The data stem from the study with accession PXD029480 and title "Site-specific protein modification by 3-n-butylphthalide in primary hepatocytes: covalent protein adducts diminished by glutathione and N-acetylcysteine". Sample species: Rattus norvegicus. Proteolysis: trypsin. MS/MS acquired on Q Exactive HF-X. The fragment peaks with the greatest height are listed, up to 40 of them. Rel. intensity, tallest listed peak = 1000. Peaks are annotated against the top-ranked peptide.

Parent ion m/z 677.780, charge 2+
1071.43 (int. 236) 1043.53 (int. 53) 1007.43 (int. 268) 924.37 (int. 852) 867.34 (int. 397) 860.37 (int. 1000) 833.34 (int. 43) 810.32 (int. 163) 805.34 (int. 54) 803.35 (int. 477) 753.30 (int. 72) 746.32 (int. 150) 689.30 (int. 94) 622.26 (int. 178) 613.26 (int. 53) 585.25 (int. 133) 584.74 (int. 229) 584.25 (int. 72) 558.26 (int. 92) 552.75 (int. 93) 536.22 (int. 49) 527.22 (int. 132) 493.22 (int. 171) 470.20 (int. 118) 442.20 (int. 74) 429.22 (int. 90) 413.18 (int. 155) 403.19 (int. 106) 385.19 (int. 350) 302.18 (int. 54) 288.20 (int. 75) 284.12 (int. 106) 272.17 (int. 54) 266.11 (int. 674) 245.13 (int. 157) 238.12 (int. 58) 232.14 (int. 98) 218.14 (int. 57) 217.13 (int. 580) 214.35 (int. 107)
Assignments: 232.14 -> y2 +GR | 493.22 -> y4 +NM[+15.9949] | 622.26 -> y5 +E | 753.30 -> y6 +M | 810.32 -> y7 +G | 867.34 -> y8 +G | 924.37 -> y9 +G | 1071.43 -> y10 +F | 536.22 -> y10(2+) | 584.74 -> y11(2+) +P | 613.26 -> y12(2+) +G | 284.12 -> b3 +EGP | 429.22 -> y4-64 | 558.26 -> y5-64 | 689.30 -> y6-64 | 746.32 -> y7-64 | 803.35 -> y8-64 | 860.37 -> y9-64 | 1007.43 -> y10-64 | 552.75 -> y11-64(2+) | 266.11 -> b3-18 | 413.18 -> b4-18 | 470.20 -> b5-18 | 527.22 -> b6-18 | 584.25 -> b7-18 | 245.13 -> int PF
Suggested sequence: EGPFGGGMENM[+15.9949]GR
Probability correct: 99%
Modified residues: oxidation on M11 | Formula: C54H83N17O20S2 | Monoisotopic mass: 1353.5442 Da | Bond coverage: 10 of 12 | From protein: Heterogeneous nuclear ribonucleoprotein M (Hnrnpm, Q62826) | Taxon: Rattus norvegicus | Order taken from the database: N10-M11, G12-R13